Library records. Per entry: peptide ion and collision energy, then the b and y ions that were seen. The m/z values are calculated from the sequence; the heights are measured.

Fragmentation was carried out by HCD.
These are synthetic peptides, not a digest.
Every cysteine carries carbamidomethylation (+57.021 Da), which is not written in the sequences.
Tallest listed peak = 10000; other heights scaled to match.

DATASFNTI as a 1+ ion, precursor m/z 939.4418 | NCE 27
187.07, 1257 [b2];
233.15, 2881 [y2];
288.12, 7085 [b3];
347.19, 3477 [y3];
359.16, 5864 [b4];
446.19, 10000 [b5];
494.26, 2213 [y4];
581.29, 2639 [y5];
593.26, 4910 [b6];
652.33, 1151 [y6];
707.30, 4060 [b7];
753.38, 1310 [y7];
808.35, 7998 [b8]

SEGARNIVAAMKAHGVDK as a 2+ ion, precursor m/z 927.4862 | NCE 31
147.11, 3882 [y1];
262.14, 4338 [y2];
274.10, 2003 [b3];
418.23, 10000 [y4];
555.29, 8242 [y5];
626.33, 4631 [y6];
650.35, 2417 [b13^2];
718.88, 3291 [b14^2];
747.39, 3335 [b15^2];
796.92, 4851 [b16^2];
827.44, 3430 [b8];
854.43, 8838 [b17^2];
898.47, 2343 [b9]

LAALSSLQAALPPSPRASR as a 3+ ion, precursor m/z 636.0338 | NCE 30
175.12, 933 [y1];
185.13, 3159 [b2];
256.17, 3577 [b3];
337.19, 369 [y6^2];
369.25, 363 [b4];
434.24, 3848 [y8^2];
490.79, 840 [y9^2];
526.30, 2264 [y10^2];
543.31, 2130 [b6];
561.82, 3015 [y11^2];
625.85, 3970 [y12^2];
682.39, 2179 [y13^2];
725.91, 4199 [y14^2];
769.43, 10000 [y15^2];
770.43, 3298 [y7];
825.97, 2483 [y16^2];
861.49, 4316 [y17^2];
867.48, 827 [y8];
897.01, 1503 [y18^2]

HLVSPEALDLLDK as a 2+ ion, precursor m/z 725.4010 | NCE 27
147.11, 599 [y1];
251.15, 10000 [b2];
262.14, 1147 [y2];
350.22, 2664 [b3];
367.70, 115 [b7^2];
375.22, 483 [y3];
424.24, 236 [b8^2];
437.25, 1503 [b4];
481.75, 222 [b9^2];
488.31, 1152 [y4];
507.28, 169 [y9^2];
538.29, 197 [b10^2];
550.80, 226 [y10^2];
603.33, 527 [y5];
656.87, 77 [y12^2];
663.35, 282 [b6];
734.38, 358 [b7];
787.46, 419 [y7];
847.47, 287 [b8];
916.50, 172 [y8];
962.49, 1197 [b9];
1013.55, 2573 [y9];
1075.58, 610 [b10];
1100.58, 3999 [y10];
1188.66, 507 [b11];
1199.65, 7422 [y11];
1303.69, 474 [b12];
1312.74, 1378 [y12]

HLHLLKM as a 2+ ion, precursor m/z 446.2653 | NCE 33
150.06, 1382 [y1];
251.15, 10000 [b2];
278.15, 2874 [y2];
388.21, 3069 [b3];
391.24, 349 [y3];
501.29, 2393 [b4];
614.38, 888 [b5];
641.38, 420 [y5]

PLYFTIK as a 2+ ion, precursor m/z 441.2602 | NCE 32
147.11, 6343 [y1];
211.14, 10000 [b2];
260.20, 2754 [y2];
361.24, 3257 [y3];
374.21, 1934 [b3];
508.31, 3352 [y4];
521.28, 1031 [b4];
671.38, 8467 [y5];
784.46, 7095 [y6]

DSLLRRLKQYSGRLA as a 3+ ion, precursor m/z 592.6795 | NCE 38
203.07, 3061 [b2];
203.14, 2900 [y2];
371.22, 2644 [b6^2];
416.26, 2142 [y4];
491.81, 3170 [b8^2];
503.29, 5585 [y5];
596.35, 2251 [y10^2];
666.36, 10000 [y6];
794.42, 5997 [y7]

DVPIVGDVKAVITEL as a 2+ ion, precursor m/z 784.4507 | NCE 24
132.10, 1447 [y1];
215.10, 3401 [b2];
261.14, 4155 [y2];
312.16, 6880 [b3];
362.19, 9385 [y3];
425.24, 7139 [b4];
475.28, 2404 [y4];
524.31, 5864 [b5];
574.34, 280 [y5];
581.33, 2495 [b6];
603.86, 2844 [b12^2];
645.38, 982 [y6];
677.40, 10000 [y13^2];
696.36, 572 [b7];
773.48, 1383 [y7];
795.42, 1124 [b8];
872.55, 1370 [y8];
987.57, 1037 [y9];
1044.59, 5757 [y10];
1093.63, 2961 [b11];
1143.66, 3818 [y11];
1206.71, 1749 [b12];
1353.80, 704 [y13]

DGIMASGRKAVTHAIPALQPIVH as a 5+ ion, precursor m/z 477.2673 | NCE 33
156.08, 10000 [y1];
173.06, 308 [b2];
233.14, 1940 [y4^2];
255.15, 4402 [y2];
286.14, 1436 [b3];
368.23, 750 [y3];
399.24, 144 [y11^3];
417.18, 178 [b4];
437.76, 88 [y8^2];
442.23, 755 [b13^3];
465.28, 6670 [y4];
465.91, 1215 [b14^3];
503.60, 1116 [b15^3];
535.96, 332 [b16^3];
543.79, 115 [b11^2];
559.63, 438 [b17^3];
593.34, 90 [y5];
594.31, 156 [b12^2];
598.35, 667 [y11^2];
632.37, 85 [y18^3];
662.84, 752 [b13^2];
672.37, 108 [b20^3];
698.36, 2961 [b14^2];
754.90, 5132 [b15^2];
803.43, 265 [b16^2];
838.95, 2490 [b17^2];
895.49, 113 [b18^2]

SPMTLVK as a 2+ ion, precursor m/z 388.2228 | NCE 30
147.11, 3025 [y1];
185.09, 1592 [b2];
246.18, 2238 [y2];
316.13, 136 [b3];
344.71, 10000 [y6^2];
359.27, 987 [y3];
417.18, 352 [b4];
460.31, 3662 [y4];
530.26, 217 [b5];
591.35, 6465 [y5];
629.33, 48 [b6];
688.41, 1555 [y6]

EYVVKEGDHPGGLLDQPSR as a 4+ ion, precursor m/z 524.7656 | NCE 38
175.12, 5142 [y1];
180.11, 1355 [y3^2];
262.15, 2157 [y2];
293.11, 2588 [b2];
310.18, 1561 [b5^2];
359.20, 10000 [y3];
392.18, 1348 [b3];
487.26, 1824 [y4];
491.25, 380 [b4];
602.29, 1526 [y5];
606.29, 290 [b11^2];
634.80, 875 [b12^2];
691.34, 793 [b13^2];
748.39, 294 [b6];
1057.49, 909 [b9]

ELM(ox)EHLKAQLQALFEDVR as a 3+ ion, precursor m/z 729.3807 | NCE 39
175.12, 2781 [y1];
195.11, 550 [y3^2];
243.13, 574 [b2];
274.19, 10000 [y2];
389.21, 704 [y3];
390.17, 171 [b3];
518.26, 847 [y4];
656.27, 498 [b5];
665.33, 2322 [y5];
769.35, 711 [b6];
778.41, 2231 [y6];
849.45, 3391 [y7];
968.49, 210 [b8];
977.51, 1614 [y8];
1090.59, 894 [y9];
1096.55, 169 [b9];
1289.68, 648 [y11];
1417.78, 147 [y12];
1530.86, 187 [y13]

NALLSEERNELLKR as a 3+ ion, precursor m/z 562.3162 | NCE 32
175.12, 1027 [y1];
186.09, 1949 [b2];
299.17, 2009 [b3];
303.21, 81 [y2];
412.26, 79 [b4];
416.30, 110 [y3];
464.79, 333 [y7^2];
529.31, 994 [y8^2];
529.38, 153 [y4];
593.83, 618 [y9^2];
637.35, 6260 [y10^2];
693.89, 10000 [y11^2];
750.43, 8281 [y12^2];
755.91, 89 [b13^2];
772.47, 118 [y6];
785.95, 993 [y13^2]

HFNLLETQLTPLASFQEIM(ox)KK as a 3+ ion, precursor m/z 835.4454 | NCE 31
147.11, 1354 [y1];
268.17, 1858 [y4^2];
285.13, 2944 [b2];
377.70, 1376 [b6^2];
399.18, 1125 [b3];
422.24, 1260 [y3];
428.22, 2090 [b7^2];
470.25, 848 [y7^2];
512.26, 1921 [b4];
513.77, 845 [y8^2];
548.79, 1660 [b9^2];
549.29, 1921 [y9^2];
599.32, 4814 [b10^2];
605.83, 718 [y10^2];
625.35, 3848 [b5];
647.84, 687 [b11^2];
654.36, 7441 [y11^2];
664.37, 956 [y5];
704.88, 1283 [y12^2];
754.39, 6792 [b6];
761.42, 892 [y13^2];
792.43, 1040 [y6];
855.44, 1486 [b7];
939.50, 1787 [y7];
940.50, 764 [y16^2];
983.49, 6670 [b8];
985.50, 711 [b17^2];
1026.53, 3203 [y8];
1096.58, 2830 [b9];
1097.57, 4053 [y9];
1110.60, 863 [y19^2];
1179.61, 2366 [b20^2];
1197.63, 3032 [b10];
1210.65, 771 [y10];
1307.70, 10000 [y11];
1408.75, 1809 [y12]